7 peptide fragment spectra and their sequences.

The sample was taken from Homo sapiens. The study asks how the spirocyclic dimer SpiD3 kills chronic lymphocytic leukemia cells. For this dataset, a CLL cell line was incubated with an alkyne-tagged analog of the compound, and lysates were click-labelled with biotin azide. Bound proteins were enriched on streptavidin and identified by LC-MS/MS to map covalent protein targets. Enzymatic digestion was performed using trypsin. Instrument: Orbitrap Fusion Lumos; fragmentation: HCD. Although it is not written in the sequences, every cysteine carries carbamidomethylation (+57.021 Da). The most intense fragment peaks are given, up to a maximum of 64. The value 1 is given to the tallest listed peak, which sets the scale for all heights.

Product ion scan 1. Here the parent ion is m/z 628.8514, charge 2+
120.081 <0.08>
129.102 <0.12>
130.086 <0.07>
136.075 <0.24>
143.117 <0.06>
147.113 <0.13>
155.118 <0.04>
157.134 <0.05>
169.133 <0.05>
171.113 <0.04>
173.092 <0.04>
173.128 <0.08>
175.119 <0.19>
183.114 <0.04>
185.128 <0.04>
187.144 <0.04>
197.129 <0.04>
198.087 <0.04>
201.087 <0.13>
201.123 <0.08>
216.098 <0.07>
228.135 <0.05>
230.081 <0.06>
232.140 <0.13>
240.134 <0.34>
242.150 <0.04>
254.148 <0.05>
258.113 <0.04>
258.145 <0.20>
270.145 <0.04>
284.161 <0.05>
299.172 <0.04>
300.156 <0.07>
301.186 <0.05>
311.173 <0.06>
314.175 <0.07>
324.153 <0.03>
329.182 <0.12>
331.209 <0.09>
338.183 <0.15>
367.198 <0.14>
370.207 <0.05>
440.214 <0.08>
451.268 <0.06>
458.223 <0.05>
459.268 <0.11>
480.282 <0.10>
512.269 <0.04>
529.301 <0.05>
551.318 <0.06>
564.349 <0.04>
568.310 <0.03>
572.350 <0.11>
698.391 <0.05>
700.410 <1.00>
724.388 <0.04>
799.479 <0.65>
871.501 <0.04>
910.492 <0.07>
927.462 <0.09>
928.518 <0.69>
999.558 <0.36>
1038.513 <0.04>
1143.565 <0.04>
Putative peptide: GSLAEVAGLQVGR (prob. 99%)
Modified residues: none; Measured neutral mass: 1255.688 Da; Residues whose order the peaks leave open: G1-L3, A7-G8
Annotation:
120.081 <0.08> (unknown)
129.102 <0.12> (unknown)
130.086 <0.07> (unknown)
136.075 <0.24> (unknown)
143.117 <0.06> (internal VA-CO)
147.113 <0.13> (unknown)
155.118 <0.04> (unknown)
157.134 <0.05> (internal LA-CO)
169.133 <0.05> (unknown)
171.113 <0.04> (internal VA)
173.092 <0.04> (internal AE-CO)
173.128 <0.08> (internal SL-CO)
175.119 <0.19> (y1+)
183.114 <0.04> (internal SL-H2O)
185.128 <0.04> (internal LA)
187.144 <0.04> (unknown)
197.129 <0.04> (unknown)
198.087 <0.04> (unknown)
201.087 <0.13> (internal AE)
201.123 <0.08> (internal SL)
216.098 <0.07> (unknown)
228.135 <0.05> (internal QV)
230.081 <0.06> (unknown)
232.140 <0.13> (y2+)
240.134 <0.34> (b3-H2O+)
242.150 <0.04> (internal LQ)
254.148 <0.05> (unknown)
258.113 <0.04> (unknown)
258.145 <0.20> (b3+)
270.145 <0.04> (unknown)
284.161 <0.05> (unknown)
299.172 <0.04> (internal GLQ)
300.156 <0.07> (internal AEV)
301.186 <0.05> (a4+)
311.173 <0.06> (b4-H2O+)
314.175 <0.07> (unknown)
324.153 <0.03> (unknown)
329.182 <0.12> (b4+)
331.209 <0.09> (y3+)
338.183 <0.15> (unknown)
367.198 <0.14> (unknown)
370.207 <0.05> (internal AGLQ)
440.214 <0.08> (b5-H2O+)
451.268 <0.06> (unknown)
458.223 <0.05> (b5+)
459.268 <0.11> (y4+)
480.282 <0.10> (unknown)
512.269 <0.04> (unknown)
529.301 <0.05> (unknown)
551.318 <0.06> (unknown)
564.349 <0.04> (unknown)
568.310 <0.03> (unknown)
572.350 <0.11> (y5+)
698.391 <0.05> (unknown)
700.410 <1.00> (y7+)
724.388 <0.04> (unknown)
799.479 <0.65> (y8+)
871.501 <0.04> (unknown)
910.492 <0.07> (unknown)
927.462 <0.09> (unknown)
928.518 <0.69> (y9+)
999.558 <0.36> (y10+)
1038.513 <0.04> (unknown)
1143.565 <0.04> (unknown)

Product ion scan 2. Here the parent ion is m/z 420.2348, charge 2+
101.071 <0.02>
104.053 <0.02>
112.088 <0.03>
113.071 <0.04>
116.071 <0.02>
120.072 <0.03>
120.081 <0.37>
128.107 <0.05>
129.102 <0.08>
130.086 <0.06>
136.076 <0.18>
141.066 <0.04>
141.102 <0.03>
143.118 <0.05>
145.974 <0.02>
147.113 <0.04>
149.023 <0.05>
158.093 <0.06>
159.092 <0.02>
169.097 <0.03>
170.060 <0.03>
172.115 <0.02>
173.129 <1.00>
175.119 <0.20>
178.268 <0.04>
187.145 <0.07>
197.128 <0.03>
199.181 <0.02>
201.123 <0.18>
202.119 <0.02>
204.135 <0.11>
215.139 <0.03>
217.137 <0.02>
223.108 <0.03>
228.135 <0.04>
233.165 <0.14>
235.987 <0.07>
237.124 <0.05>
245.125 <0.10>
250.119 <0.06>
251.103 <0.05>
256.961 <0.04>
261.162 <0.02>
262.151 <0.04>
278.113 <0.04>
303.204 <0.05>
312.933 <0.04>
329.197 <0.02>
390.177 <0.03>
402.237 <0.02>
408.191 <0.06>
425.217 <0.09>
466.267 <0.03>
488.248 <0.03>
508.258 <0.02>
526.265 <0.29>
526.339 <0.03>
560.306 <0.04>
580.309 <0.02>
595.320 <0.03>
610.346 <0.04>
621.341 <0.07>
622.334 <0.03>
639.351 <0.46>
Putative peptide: SILTYSR (prob. 99%)
Modified residues: none; Measured neutral mass: 838.455 Da; Residues whose order the peaks leave open: S1-I2
Annotation:
101.071 <0.02> (unknown)
104.053 <0.02> (unknown)
112.088 <0.03> (immonium R-NH3)
113.071 <0.04> (unknown)
116.071 <0.02> (unknown)
120.072 <0.03> (unknown)
120.081 <0.37> (unknown)
128.107 <0.05> (unknown)
129.102 <0.08> (unknown)
130.086 <0.06> (unknown)
136.076 <0.18> (immonium Y)
141.066 <0.04> (unknown)
141.102 <0.03> (unknown)
143.118 <0.05> (unknown)
145.974 <0.02> (unknown)
147.113 <0.04> (unknown)
149.023 <0.05> (unknown)
158.093 <0.06> (y1-NH3+)
159.092 <0.02> (unknown)
169.097 <0.03> (unknown)
170.060 <0.03> (unknown)
172.115 <0.02> (unknown)
173.129 <1.00> (a2+)
175.119 <0.20> (y1+)
178.268 <0.04> (unknown)
187.145 <0.07> (internal LT-CO)
197.128 <0.03> (internal LT-H2O)
199.181 <0.02> (unknown)
201.123 <0.18> (b2+)
202.119 <0.02> (unknown)
204.135 <0.11> (unknown)
215.139 <0.03> (internal LT)
217.137 <0.02> (unknown)
223.108 <0.03> (internal YS-CO)
228.135 <0.04> (unknown)
233.165 <0.14> (unknown)
235.987 <0.07> (unknown)
237.124 <0.05> (unknown)
245.125 <0.10> (y2-NH3+)
250.119 <0.06> (unknown)
251.103 <0.05> (internal YS)
256.961 <0.04> (unknown)
261.162 <0.02> (unknown)
262.151 <0.04> (y2+)
278.113 <0.04> (unknown)
303.204 <0.05> (unknown)
312.933 <0.04> (unknown)
329.197 <0.02> (unknown)
390.177 <0.03> (unknown)
402.237 <0.02> (unknown)
408.191 <0.06> (y3-NH3+)
425.217 <0.09> (y3+)
466.267 <0.03> (unknown)
488.248 <0.03> (unknown)
508.258 <0.02> (y4-H2O+)
526.265 <0.29> (y4+)
526.339 <0.03> (unknown)
560.306 <0.04> (b5-H2O+)
580.309 <0.02> (unknown)
595.320 <0.03> (unknown)
610.346 <0.04> (unknown)
621.341 <0.07> (y5-H2O+)
622.334 <0.03> (unknown)
639.351 <0.46> (y5+)

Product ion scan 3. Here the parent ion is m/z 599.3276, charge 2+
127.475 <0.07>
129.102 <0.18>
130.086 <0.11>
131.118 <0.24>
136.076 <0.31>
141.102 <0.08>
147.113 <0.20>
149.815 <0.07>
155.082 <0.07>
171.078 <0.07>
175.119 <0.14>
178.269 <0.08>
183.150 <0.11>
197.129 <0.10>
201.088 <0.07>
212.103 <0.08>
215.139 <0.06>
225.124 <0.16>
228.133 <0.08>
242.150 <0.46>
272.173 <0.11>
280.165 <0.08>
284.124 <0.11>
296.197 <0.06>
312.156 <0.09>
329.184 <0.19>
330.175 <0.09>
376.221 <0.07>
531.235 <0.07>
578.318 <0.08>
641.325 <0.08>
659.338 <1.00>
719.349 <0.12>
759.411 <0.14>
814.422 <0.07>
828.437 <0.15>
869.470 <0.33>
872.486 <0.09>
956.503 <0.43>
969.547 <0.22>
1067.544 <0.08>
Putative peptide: LQSPLPGESAAK (prob. 90%)
Modified residues: none; Measured neutral mass: 1196.641 Da; Residues whose order the peaks leave open: L1-Q2, P4-L5, P6-E8, S9-A11
Annotation:
127.475 <0.07> (unknown)
129.102 <0.18> (y1-H2O+)
130.086 <0.11> (y1-NH3+)
131.118 <0.24> (unknown)
136.076 <0.31> (unknown)
141.102 <0.08> (unknown)
147.113 <0.20> (y1+)
149.815 <0.07> (unknown)
155.082 <0.07> (internal PG)
171.078 <0.07> (unknown)
175.119 <0.14> (unknown)
178.269 <0.08> (unknown)
183.150 <0.11> (unknown)
197.129 <0.10> (unknown)
201.088 <0.07> (unknown)
212.103 <0.08> (unknown)
215.139 <0.06> (unknown)
225.124 <0.16> (b2-NH3+)
228.133 <0.08> (unknown)
242.150 <0.46> (b2+)
272.173 <0.11> (unknown)
280.165 <0.08> (unknown)
284.124 <0.11> (internal PGE)
296.197 <0.06> (unknown)
312.156 <0.09> (b3-NH3+)
329.184 <0.19> (b3+)
330.175 <0.09> (y7++)
376.221 <0.07> (y4+)
531.235 <0.07> (unknown)
578.318 <0.08> (unknown)
641.325 <0.08> (y7-H2O+)
659.338 <1.00> (y7+)
719.349 <0.12> (unknown)
759.411 <0.14> (unknown)
814.422 <0.07> (unknown)
828.437 <0.15> (unknown)
869.470 <0.33> (y9+)
872.486 <0.09> (unknown)
956.503 <0.43> (y10+)
969.547 <0.22> (unknown)
1067.544 <0.08> (y11-NH3+)

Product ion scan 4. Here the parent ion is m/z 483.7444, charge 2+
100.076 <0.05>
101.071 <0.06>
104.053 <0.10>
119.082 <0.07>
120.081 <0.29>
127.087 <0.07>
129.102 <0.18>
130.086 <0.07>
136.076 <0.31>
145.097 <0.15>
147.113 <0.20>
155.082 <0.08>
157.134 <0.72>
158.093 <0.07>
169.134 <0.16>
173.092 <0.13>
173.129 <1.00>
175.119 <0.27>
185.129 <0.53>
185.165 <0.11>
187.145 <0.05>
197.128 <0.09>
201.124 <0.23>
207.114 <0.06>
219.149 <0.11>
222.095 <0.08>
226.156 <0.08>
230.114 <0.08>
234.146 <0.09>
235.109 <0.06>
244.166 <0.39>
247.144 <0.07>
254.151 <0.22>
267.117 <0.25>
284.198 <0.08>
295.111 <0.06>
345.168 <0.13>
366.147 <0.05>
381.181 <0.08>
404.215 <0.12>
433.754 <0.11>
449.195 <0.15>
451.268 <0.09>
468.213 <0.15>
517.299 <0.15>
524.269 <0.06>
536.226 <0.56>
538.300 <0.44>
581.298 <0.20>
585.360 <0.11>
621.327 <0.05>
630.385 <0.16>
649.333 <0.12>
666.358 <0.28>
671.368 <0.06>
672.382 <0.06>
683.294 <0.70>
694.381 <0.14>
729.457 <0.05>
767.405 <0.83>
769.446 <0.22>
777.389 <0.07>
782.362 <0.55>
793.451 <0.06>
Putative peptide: AIVFSGCGR (prob. 99%)
Modified residues: only the fixed ones; Measured neutral mass: 965.474 Da; Residues whose order the peaks leave open: A1-I2, G6-G8
Annotation:
100.076 <0.05> (unknown)
101.071 <0.06> (unknown)
104.053 <0.10> (unknown)
119.082 <0.07> (unknown)
120.081 <0.29> (immonium F)
127.087 <0.07> (unknown)
129.102 <0.18> (unknown)
130.086 <0.07> (unknown)
136.076 <0.31> (unknown)
145.097 <0.15> (unknown)
147.113 <0.20> (unknown)
155.082 <0.08> (unknown)
157.134 <0.72> (a2+)
158.093 <0.07> (y1-NH3+)
169.134 <0.16> (unknown)
173.092 <0.13> (unknown)
173.129 <1.00> (unknown)
175.119 <0.27> (y1+)
185.129 <0.53> (b2+)
185.165 <0.11> (unknown)
187.145 <0.05> (unknown)
197.128 <0.09> (unknown)
201.124 <0.23> (unknown)
207.114 <0.06> (unknown)
219.149 <0.11> (unknown)
222.095 <0.08> (unknown)
226.156 <0.08> (unknown)
230.114 <0.08> (unknown)
234.146 <0.09> (unknown)
235.109 <0.06> (unknown)
244.166 <0.39> (unknown)
247.144 <0.07> (unknown)
254.151 <0.22> (unknown)
267.117 <0.25> (unknown)
284.198 <0.08> (b3+)
295.111 <0.06> (unknown)
345.168 <0.13> (unknown)
366.147 <0.05> (unknown)
381.181 <0.08> (unknown)
404.215 <0.12> (unknown)
433.754 <0.11> (unknown)
449.195 <0.15> (y4+)
451.268 <0.09> (unknown)
468.213 <0.15> (unknown)
517.299 <0.15> (unknown)
524.269 <0.06> (unknown)
536.226 <0.56> (y5+)
538.300 <0.44> (unknown)
581.298 <0.20> (unknown)
585.360 <0.11> (unknown)
621.327 <0.05> (unknown)
630.385 <0.16> (unknown)
649.333 <0.12> (unknown)
666.358 <0.28> (unknown)
671.368 <0.06> (unknown)
672.382 <0.06> (unknown)
683.294 <0.70> (y6+)
694.381 <0.14> (unknown)
729.457 <0.05> (unknown)
767.405 <0.83> (unknown)
769.446 <0.22> (unknown)
777.389 <0.07> (unknown)
782.362 <0.55> (y7+)
793.451 <0.06> (unknown)

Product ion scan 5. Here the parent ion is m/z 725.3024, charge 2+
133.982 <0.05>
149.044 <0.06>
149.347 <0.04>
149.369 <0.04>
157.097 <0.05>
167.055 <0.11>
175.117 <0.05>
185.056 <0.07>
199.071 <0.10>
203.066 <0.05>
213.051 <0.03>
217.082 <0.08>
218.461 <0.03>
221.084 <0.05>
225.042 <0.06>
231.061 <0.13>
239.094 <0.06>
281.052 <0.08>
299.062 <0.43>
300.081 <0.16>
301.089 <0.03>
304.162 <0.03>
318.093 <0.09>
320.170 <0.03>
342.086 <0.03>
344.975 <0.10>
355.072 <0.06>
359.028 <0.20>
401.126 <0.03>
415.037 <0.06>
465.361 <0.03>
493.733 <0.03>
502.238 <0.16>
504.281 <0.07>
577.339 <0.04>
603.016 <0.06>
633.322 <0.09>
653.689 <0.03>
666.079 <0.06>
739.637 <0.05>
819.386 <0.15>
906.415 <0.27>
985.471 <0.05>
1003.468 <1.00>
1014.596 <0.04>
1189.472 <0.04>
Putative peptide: DDSEPSGEETVER (prob. 99%)
Modified residues: none; Measured neutral mass: 1448.590 Da; Residues whose order the peaks leave open: G7-E8, T10-V11
Annotation:
133.982 <0.05> (unknown)
149.044 <0.06> (unknown)
149.347 <0.04> (unknown)
149.369 <0.04> (unknown)
157.097 <0.05> (unknown)
167.055 <0.11> (unknown)
175.117 <0.05> (y1+)
185.056 <0.07> (unknown)
199.071 <0.10> (internal SE-H2O)
203.066 <0.05> (a2+)
213.051 <0.03> (b2-H2O+)
217.082 <0.08> (internal SE)
218.461 <0.03> (unknown)
221.084 <0.05> (unknown)
225.042 <0.06> (unknown)
231.061 <0.13> (b2+)
239.094 <0.06> (unknown)
281.052 <0.08> (unknown)
299.062 <0.43> (unknown)
300.081 <0.16> (b3-H2O+)
301.089 <0.03> (unknown)
304.162 <0.03> (y2+)
318.093 <0.09> (b3+)
320.170 <0.03> (unknown)
342.086 <0.03> (unknown)
344.975 <0.10> (unknown)
355.072 <0.06> (unknown)
359.028 <0.20> (unknown)
401.126 <0.03> (unknown)
415.037 <0.06> (unknown)
465.361 <0.03> (unknown)
493.733 <0.03> (unknown)
502.238 <0.16> (y9++)
504.281 <0.07> (y4+)
577.339 <0.04> (unknown)
603.016 <0.06> (unknown)
633.322 <0.09> (y5+)
653.689 <0.03> (unknown)
666.079 <0.06> (unknown)
739.637 <0.05> (unknown)
819.386 <0.15> (y7+)
906.415 <0.27> (y8+)
985.471 <0.05> (unknown)
1003.468 <1.00> (y9+)
1014.596 <0.04> (unknown)
1189.472 <0.04> (unknown)

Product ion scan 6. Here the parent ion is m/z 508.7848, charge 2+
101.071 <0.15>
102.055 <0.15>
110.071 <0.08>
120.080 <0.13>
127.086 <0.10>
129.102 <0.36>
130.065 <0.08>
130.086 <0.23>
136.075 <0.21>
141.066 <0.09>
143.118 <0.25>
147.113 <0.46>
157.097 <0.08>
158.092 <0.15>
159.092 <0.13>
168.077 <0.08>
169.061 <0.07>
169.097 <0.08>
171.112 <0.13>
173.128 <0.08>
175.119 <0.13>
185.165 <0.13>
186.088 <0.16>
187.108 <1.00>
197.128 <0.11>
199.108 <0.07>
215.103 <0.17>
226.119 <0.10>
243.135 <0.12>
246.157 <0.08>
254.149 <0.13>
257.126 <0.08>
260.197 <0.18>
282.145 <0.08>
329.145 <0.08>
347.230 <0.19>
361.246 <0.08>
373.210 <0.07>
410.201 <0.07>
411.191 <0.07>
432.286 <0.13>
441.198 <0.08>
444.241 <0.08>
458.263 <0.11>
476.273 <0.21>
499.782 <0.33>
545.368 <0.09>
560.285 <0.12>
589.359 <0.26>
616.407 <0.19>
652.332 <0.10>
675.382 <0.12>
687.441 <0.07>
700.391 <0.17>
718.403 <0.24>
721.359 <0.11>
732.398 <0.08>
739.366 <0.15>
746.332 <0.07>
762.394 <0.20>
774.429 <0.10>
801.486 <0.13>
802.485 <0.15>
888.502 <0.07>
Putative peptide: QGLEIESLK (prob. 99%)
Modified residues: none; Measured neutral mass: 1015.555 Da; Residues whose order the peaks leave open: none
Annotation:
101.071 <0.15> (a1+)
102.055 <0.15> (immonium E)
110.071 <0.08> (unknown)
120.080 <0.13> (unknown)
127.086 <0.10> (unknown)
129.102 <0.36> (y1-H2O+)
130.065 <0.08> (unknown)
130.086 <0.23> (y1-NH3+)
136.075 <0.21> (unknown)
141.066 <0.09> (unknown)
143.118 <0.25> (unknown)
147.113 <0.46> (y1+)
157.097 <0.08> (unknown)
158.092 <0.15> (a2+)
159.092 <0.13> (unknown)
168.077 <0.08> (b2-H2O+)
169.061 <0.07> (b2-NH3+)
169.097 <0.08> (unknown)
171.112 <0.13> (unknown)
173.128 <0.08> (unknown)
175.119 <0.13> (unknown)
185.165 <0.13> (unknown)
186.088 <0.16> (b2+)
187.108 <1.00> (unknown)
197.128 <0.11> (unknown)
199.108 <0.07> (unknown)
215.103 <0.17> (unknown)
226.119 <0.10> (unknown)
243.135 <0.12> (unknown)
246.157 <0.08> (unknown)
254.149 <0.13> (unknown)
257.126 <0.08> (unknown)
260.197 <0.18> (y2+)
282.145 <0.08> (b3-NH3+)
329.145 <0.08> (unknown)
347.230 <0.19> (y3+)
361.246 <0.08> (unknown)
373.210 <0.07> (unknown)
410.201 <0.07> (b4-H2O+)
411.191 <0.07> (b4-NH3+)
432.286 <0.13> (unknown)
441.198 <0.08> (unknown)
444.241 <0.08> (unknown)
458.263 <0.11> (y4-H2O+)
476.273 <0.21> (y4+)
499.782 <0.33> (parent-H2O++)
545.368 <0.09> (unknown)
560.285 <0.12> (unknown)
589.359 <0.26> (y5+)
616.407 <0.19> (unknown)
652.332 <0.10> (b6-H2O+)
675.382 <0.12> (unknown)
687.441 <0.07> (unknown)
700.391 <0.17> (y6-H2O+)
718.403 <0.24> (y6+)
721.359 <0.11> (unknown)
732.398 <0.08> (unknown)
739.366 <0.15> (b7-H2O+)
746.332 <0.07> (unknown)
762.394 <0.20> (unknown)
774.429 <0.10> (unknown)
801.486 <0.13> (unknown)
802.485 <0.15> (unknown)
888.502 <0.07> (y8+)

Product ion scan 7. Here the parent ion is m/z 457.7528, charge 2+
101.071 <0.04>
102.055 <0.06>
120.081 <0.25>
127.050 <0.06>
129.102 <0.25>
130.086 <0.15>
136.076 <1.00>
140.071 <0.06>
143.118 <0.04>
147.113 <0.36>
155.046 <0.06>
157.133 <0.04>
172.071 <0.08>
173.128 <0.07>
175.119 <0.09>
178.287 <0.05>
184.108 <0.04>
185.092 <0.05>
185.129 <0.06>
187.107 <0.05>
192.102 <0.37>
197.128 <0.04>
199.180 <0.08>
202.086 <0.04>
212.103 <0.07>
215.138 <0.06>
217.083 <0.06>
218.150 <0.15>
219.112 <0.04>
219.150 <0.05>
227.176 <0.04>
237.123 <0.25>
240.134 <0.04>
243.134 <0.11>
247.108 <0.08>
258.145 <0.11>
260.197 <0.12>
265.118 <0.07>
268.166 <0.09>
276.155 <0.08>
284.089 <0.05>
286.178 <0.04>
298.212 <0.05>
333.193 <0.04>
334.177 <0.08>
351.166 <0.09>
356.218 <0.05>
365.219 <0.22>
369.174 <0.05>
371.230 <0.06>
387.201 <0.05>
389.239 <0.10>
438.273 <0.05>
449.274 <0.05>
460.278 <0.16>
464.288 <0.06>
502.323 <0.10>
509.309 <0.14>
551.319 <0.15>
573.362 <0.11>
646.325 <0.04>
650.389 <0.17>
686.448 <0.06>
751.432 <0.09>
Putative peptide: YTVSVFAK (prob. 99%)
Modified residues: none; Measured neutral mass: 913.491 Da; Residues whose order the peaks leave open: none
Annotation:
101.071 <0.04> (unknown)
102.055 <0.06> (unknown)
120.081 <0.25> (immonium F)
127.050 <0.06> (unknown)
129.102 <0.25> (y1-H2O+)
130.086 <0.15> (y1-NH3+)
136.076 <1.00> (immonium Y)
140.071 <0.06> (unknown)
143.118 <0.04> (unknown)
147.113 <0.36> (y1+)
155.046 <0.06> (unknown)
157.133 <0.04> (unknown)
172.071 <0.08> (unknown)
173.128 <0.07> (unknown)
175.119 <0.09> (unknown)
178.287 <0.05> (unknown)
184.108 <0.04> (unknown)
185.092 <0.05> (unknown)
185.129 <0.06> (unknown)
187.107 <0.05> (internal VS)
192.102 <0.37> (unknown)
197.128 <0.04> (unknown)
199.180 <0.08> (unknown)
202.086 <0.04> (unknown)
212.103 <0.07> (unknown)
215.138 <0.06> (unknown)
217.083 <0.06> (unknown)
218.150 <0.15> (y2+)
219.112 <0.04> (internal FA)
219.150 <0.05> (unknown)
227.176 <0.04> (unknown)
237.123 <0.25> (a2+)
240.134 <0.04> (unknown)
243.134 <0.11> (unknown)
247.108 <0.08> (b2-H2O+)
258.145 <0.11> (unknown)
260.197 <0.12> (unknown)
265.118 <0.07> (b2+)
268.166 <0.09> (internal VSV-H2O)
276.155 <0.08> (unknown)
284.089 <0.05> (unknown)
286.178 <0.04> (internal VSV)
298.212 <0.05> (unknown)
333.193 <0.04> (unknown)
334.177 <0.08> (internal SVF)
351.166 <0.09> (unknown)
356.218 <0.05> (unknown)
365.219 <0.22> (y3+)
369.174 <0.05> (unknown)
371.230 <0.06> (unknown)
387.201 <0.05> (unknown)
389.239 <0.10> (unknown)
438.273 <0.05> (unknown)
449.274 <0.05> (unknown)
460.278 <0.16> (unknown)
464.288 <0.06> (y4+)
502.323 <0.10> (unknown)
509.309 <0.14> (unknown)
551.319 <0.15> (y5+)
573.362 <0.11> (unknown)
646.325 <0.04> (unknown)
650.389 <0.17> (y6+)
686.448 <0.06> (unknown)
751.432 <0.09> (y7+)